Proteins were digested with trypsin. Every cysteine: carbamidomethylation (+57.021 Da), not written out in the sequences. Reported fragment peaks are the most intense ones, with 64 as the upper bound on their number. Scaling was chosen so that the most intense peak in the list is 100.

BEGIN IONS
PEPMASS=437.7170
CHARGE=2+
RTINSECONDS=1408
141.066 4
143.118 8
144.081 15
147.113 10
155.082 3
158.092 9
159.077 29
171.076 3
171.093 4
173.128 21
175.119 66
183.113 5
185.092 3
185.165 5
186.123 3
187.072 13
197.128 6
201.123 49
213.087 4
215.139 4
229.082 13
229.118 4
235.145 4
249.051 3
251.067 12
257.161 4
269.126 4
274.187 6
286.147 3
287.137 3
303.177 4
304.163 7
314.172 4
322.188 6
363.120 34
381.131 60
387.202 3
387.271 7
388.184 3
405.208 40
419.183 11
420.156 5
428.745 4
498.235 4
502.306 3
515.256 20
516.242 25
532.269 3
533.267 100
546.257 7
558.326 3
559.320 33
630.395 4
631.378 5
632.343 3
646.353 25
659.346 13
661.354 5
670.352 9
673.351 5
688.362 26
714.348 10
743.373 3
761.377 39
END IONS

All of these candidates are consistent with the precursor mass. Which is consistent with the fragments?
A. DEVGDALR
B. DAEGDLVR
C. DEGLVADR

The answer is B, DAEGDLVR. A count of matched b and y ions gives 1 for A, 6 for B and 1 for C.

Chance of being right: 0.99
Interpreted peaks: 158.09: y1-NH3 | 159.08: a2 | 175.12: y1 | 187.07: b2 | 257.16: y2-NH3 | 274.19: y2 | 387.27: y3 | 559.32: y5 | 670.35: y6-H2O | 688.36: y6